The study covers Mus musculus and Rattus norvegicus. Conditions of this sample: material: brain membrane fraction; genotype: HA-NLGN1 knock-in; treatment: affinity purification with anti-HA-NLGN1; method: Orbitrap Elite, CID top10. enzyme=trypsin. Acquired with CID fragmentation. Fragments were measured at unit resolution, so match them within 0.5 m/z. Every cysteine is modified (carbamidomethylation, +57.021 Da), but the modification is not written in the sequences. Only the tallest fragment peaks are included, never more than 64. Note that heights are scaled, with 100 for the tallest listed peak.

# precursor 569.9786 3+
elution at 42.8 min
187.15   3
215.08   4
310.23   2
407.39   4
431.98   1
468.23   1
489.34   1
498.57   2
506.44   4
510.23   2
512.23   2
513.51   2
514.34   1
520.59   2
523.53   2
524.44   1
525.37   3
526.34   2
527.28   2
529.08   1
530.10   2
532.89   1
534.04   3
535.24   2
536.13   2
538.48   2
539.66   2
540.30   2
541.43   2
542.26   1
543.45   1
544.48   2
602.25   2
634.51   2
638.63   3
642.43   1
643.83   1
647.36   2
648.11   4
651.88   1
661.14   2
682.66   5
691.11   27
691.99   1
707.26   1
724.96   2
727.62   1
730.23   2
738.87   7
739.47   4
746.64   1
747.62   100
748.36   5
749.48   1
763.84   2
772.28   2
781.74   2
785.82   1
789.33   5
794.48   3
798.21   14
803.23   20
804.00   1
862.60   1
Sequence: LTISKDTSNNQVFLK, 99%
Chemical formula: C75H126N20O25
Monoisotopic mass: 1706.9203 Da
Matched intensity: 57%
Bonds covered: 7 of 14
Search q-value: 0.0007
Order not shown by the fragments: K5-N9, N10-Q11, F13-K15
Assignments: a_2 = 187.15; b_2 = 215.08; y_3 = 407.39; y_4 = 506.44; b_5-H2O = 525.37; y_11++ = 647.36; y_12++ = 691.11; y_13++ = 747.62; y_6 = 748.36; y_6 M+1 = 749.48; y_14++ = 798.21